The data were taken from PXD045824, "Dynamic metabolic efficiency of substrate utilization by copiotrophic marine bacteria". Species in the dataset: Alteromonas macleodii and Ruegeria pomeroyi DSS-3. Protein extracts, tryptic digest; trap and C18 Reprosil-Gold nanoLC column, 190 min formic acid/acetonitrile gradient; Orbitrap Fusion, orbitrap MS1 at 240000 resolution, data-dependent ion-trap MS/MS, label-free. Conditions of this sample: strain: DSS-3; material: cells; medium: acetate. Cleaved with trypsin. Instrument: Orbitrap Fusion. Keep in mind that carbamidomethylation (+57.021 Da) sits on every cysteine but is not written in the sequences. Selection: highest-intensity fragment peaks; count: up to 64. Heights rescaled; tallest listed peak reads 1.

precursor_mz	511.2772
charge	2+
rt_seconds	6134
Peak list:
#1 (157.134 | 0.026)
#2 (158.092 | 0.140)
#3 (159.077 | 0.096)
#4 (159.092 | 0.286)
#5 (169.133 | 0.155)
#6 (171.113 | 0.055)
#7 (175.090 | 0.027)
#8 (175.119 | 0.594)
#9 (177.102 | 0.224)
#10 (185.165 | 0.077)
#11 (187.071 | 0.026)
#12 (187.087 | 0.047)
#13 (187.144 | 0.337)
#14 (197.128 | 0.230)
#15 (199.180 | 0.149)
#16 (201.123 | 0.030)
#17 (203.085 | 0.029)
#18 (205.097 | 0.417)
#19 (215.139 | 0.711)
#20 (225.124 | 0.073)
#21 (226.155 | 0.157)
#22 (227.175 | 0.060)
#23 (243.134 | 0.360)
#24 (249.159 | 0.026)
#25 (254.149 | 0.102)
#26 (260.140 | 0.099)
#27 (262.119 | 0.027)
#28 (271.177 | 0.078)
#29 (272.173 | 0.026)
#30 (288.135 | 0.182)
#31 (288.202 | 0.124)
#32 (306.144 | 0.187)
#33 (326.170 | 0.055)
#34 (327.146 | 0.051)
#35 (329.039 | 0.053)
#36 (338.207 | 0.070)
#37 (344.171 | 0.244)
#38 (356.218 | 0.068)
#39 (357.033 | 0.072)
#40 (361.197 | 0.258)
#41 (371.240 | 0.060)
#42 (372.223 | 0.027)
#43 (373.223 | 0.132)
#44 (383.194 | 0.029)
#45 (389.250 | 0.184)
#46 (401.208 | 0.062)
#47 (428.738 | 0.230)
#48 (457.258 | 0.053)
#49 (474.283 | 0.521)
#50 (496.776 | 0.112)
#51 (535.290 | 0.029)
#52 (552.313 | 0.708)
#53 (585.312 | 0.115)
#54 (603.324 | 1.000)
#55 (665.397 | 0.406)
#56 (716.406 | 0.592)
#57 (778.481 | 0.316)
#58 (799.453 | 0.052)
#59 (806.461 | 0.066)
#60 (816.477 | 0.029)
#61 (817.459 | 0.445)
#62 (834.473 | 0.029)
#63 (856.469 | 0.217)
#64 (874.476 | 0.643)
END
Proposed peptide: FGTLEIWR
Certainty: very high, 99%
Competing matches: none in contention
Mods: none
Formula: C49H72N12O12
Calculated monoisotopic mass: 1020.5393 Da
Precursor error: +0.6 ppm
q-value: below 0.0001
Protein: Acetyltransferase, GNAT family (SPO3247, Q5LNF8)
Precursor neutral mass: 1020.540 Da
Order not fixed by the main ion series: none
Identified fragments:
158.092	y1-NH3
159.077	int. GT
159.092	W immonium
175.119	y1
177.102	a2
187.087	b2-H2O
187.144	int. TL-CO
197.128	int. TL-H2O
205.097	b2
215.139	int. TL
288.135	b3-H2O
306.144	b3
344.171	y2-NH3
361.197	y2
428.738	y7-H2O^2
457.258	y3-NH3
474.283	y3
585.312	y4-H2O
603.324	y4
716.406	y5
817.459	y6
856.469	y7-H2O
874.476	y7
Probably mixed in: ELLIYTLR, 2+, precursor 510.81. Ions: b2 243.134, y2 288.202, b3 356.218, y3 389.250, y4 552.313, y5 665.397, y6 778.481